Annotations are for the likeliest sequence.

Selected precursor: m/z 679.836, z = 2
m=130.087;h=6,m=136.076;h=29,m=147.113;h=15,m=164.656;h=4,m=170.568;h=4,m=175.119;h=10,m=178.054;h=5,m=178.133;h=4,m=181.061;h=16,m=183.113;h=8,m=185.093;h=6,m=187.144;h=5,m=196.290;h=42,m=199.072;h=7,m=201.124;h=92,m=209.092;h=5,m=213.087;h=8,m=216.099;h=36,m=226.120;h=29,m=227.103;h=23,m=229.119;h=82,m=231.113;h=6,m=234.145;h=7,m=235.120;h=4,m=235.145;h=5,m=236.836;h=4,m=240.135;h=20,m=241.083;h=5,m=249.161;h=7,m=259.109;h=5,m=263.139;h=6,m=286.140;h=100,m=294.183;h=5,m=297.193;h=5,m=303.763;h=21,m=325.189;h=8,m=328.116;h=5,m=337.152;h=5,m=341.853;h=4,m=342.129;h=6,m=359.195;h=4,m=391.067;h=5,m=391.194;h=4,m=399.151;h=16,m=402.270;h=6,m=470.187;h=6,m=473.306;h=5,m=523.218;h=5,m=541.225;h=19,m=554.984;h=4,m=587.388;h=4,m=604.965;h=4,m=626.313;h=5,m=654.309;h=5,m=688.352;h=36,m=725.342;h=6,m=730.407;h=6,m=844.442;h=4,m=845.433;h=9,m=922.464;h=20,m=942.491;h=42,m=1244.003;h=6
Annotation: y1 = 147.11, y4 = 402.27, y5 = 473.31, y8 = 730.41, y9 = 845.43, y10 = 942.49, b2 = 229.12, b3 = 286.14, y1-NH3 = 130.09, a2 = 201.12, int. PD-CO = 185.09, int. PD = 213.09, int. PDGE = 399.15, int. PDGEA = 470.19, int. PDGEAA = 541.23
First choice: DLGMPDGEAALAAK (secure, 99%)
Modifications: none
Calculated monoisotopic mass: 1357.6548 Da
Cleavages seen: 8 of 13
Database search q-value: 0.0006
Precursor neutral mass: 1357.657 Da
Order not shown by the fragments: D1-L2, G7-A9, L11-A13

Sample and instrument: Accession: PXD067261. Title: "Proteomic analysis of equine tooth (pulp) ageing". Species sampled: Equus caballus. Sample details: material: dental pulp of cheek tooth; extract: guanidine hydrochloride extract. Digestion of the proteins employed trypsin. Recorded on Q Exactive HF.